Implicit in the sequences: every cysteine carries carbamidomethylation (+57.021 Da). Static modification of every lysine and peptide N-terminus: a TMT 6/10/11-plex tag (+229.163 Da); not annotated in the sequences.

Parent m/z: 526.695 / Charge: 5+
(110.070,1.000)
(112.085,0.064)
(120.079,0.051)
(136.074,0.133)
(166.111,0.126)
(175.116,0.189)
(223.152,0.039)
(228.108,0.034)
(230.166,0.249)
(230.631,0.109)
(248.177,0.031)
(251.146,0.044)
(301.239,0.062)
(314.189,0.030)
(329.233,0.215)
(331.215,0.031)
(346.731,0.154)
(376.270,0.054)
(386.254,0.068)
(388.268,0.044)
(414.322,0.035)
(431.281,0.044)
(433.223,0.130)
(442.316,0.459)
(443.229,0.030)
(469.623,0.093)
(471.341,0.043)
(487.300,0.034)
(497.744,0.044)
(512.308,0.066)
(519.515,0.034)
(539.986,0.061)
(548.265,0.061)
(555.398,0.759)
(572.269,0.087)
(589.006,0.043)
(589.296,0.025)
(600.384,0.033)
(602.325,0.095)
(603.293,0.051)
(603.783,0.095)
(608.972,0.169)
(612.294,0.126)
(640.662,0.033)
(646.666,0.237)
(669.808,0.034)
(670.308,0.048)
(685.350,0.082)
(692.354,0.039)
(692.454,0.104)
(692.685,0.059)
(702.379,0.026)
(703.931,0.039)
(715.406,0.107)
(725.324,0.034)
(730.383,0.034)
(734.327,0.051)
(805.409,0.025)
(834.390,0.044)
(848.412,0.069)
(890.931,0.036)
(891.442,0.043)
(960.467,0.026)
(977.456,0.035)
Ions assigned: y1 +R (175.116), y2 +R (331.215), y2²⁺ (166.111), y3²⁺ +E (230.631), y4 +E (589.296), y5 +L (702.379), y6²⁺ +Y (433.223), y7²⁺ +E (497.744), y8²⁺ +T (548.265), y9²⁺ +Q (612.294), y10²⁺ +D (669.808), y11²⁺ +E (734.327), y12³⁺ +K (608.972), y13³⁺ +L (646.666), y14³⁺ +H (692.354), b1 +V (329.233), b2 +I (442.316), b3 +L (555.398), b4 +H (692.454), b4²⁺ (346.731), b6³⁺ +LK (388.268), b7³⁺ +E (431.281), b8²⁺ +D (703.931), b8³⁺ (469.623), b9³⁺ +Q (512.308), b11³⁺ +TE (589.006), y2-NH3 (314.189), y3-NH3 (443.229), y4-NH3 (572.269), y5-NH3 (685.350), y6-NH3 (848.412), y7-NH3 (977.456), y9-H2O²⁺ (603.293), y9-NH3²⁺ (603.783), y11-H2O²⁺ (725.324), a1 (301.239), a2 (414.322), LH-CO internal (223.152), LH internal (251.146), LK internal (471.341), KE internal (487.300), LKE internal (600.384), KED internal (602.325), LKED internal (715.406), KEDQ internal (730.383), immonium H (110.070), immonium R-NH3 (112.085), immonium Y (136.074), whole tag (230.166), y10²⁺ M+1 (670.308), y14³⁺ M+1 (692.685)
Candidate: VILHLKEDQTEYLEERR [firm, 99%]
PTMs: only the fixed ones
Explained intensity: 92%
Cleavages seen: 16 of 16
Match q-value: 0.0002
Measured neutral mass: 2628.439 Da
Order not fixed by the main ion series: none

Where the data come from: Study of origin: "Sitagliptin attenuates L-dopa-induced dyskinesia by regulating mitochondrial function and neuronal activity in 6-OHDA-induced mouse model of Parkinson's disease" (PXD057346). Organism of origin: Mus musculus. Conditions of this sample: run type: fraction series; material: striatum; mixed conditions: vehicle + L-dopa and sitagliptin + L-dopa; fraction: fraction 09. Digestion was done with trypsin. Spectra were acquired by HCD fragmentation; the instrument was Orbitrap Exploris 240.